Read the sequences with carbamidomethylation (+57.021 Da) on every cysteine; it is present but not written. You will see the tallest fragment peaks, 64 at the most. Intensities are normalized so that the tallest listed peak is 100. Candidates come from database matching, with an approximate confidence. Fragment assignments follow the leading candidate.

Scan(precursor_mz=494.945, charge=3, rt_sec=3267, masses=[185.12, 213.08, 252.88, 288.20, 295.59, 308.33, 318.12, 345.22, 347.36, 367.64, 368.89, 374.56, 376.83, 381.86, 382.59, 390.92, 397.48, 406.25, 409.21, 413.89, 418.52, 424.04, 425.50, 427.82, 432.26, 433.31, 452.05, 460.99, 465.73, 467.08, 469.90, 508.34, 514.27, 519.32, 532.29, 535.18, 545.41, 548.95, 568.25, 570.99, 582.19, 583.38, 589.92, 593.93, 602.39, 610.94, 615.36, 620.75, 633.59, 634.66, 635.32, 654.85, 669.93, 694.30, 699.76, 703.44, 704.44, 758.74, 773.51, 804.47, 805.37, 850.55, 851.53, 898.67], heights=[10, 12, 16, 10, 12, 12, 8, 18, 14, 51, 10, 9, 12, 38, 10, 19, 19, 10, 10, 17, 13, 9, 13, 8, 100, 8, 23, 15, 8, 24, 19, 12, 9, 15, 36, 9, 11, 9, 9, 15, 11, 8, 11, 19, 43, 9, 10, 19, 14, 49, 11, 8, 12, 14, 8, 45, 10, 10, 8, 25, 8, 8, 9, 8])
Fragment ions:
288.20  y2
345.22  y3
432.26  y4
545.41  y5
602.39  y6
703.44  y7
850.55  y8
532.29  b4
390.92  b6++
469.90  b8++
654.85  b12++
514.27  b4-H2O
615.36  b5-H2O
381.86  b6-H2O++
433.31  y4 isotope
704.44  y7 isotope
Top candidate: [Formyl]-IRPHTFTGLSGLR - 85%; else another sequence or form - 15%
Chemical formula: C66H107N21O18 | Theoretical neutral mass: 1481.8103 Da | Share of listed intensity explained: 37% | Bonds covered: 9 of 12 | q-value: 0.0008 | Source protein: Insulin-like growth factor-binding protein complex acid labile subunit (IGFALS, P35858) | Taxon: Homo sapiens | Neutral mass: 1481.813 Da | Residues whose order the peaks leave open: I1-H4

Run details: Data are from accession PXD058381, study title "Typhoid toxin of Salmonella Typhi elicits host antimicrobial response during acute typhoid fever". Source species: Homo sapiens. Sample conditions: material: blood plasma, immunodepleted of 14 abundant proteins. Proteins were cut into peptides with trypsin. Which instrument and fragmentation? LTQ Orbitrap Elite and CID. MS2 resolution: low (0.5 m/z tolerance).